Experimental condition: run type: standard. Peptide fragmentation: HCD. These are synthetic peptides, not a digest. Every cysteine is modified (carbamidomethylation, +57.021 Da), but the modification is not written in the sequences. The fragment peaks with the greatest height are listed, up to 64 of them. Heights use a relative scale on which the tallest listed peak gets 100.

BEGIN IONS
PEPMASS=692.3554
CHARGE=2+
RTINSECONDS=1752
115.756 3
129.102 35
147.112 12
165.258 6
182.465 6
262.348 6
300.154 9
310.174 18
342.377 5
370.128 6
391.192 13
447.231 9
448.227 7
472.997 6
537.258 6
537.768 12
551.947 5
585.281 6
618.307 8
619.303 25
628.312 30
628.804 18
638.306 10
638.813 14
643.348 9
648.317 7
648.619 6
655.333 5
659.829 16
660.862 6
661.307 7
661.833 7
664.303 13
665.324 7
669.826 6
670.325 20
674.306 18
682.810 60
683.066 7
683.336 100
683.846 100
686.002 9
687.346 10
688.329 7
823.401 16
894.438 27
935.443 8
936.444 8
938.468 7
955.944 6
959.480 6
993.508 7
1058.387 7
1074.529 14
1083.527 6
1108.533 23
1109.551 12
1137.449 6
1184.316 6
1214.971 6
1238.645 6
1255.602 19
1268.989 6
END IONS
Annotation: [(129.102, "y(1)-H2O+"), (147.112, "y(1)+"), (310.174, "y(2)+"), (391.192, "b(3)+"), (447.231, "y(3)+"), (537.768, "b(10)++"), (619.303, "b(11)++"), (823.401, "y(7)+"), (894.438, "y(8)+"), (993.508, "y(9)+"), (1074.529, "b(10)+"), (1108.533, "y(10)+"), (1255.602, "y(11)+")]
Likeliest peptide: KFDVAGTAFHYK [0.99]
Modified residues: none; Measured neutral mass: 1382.696 Da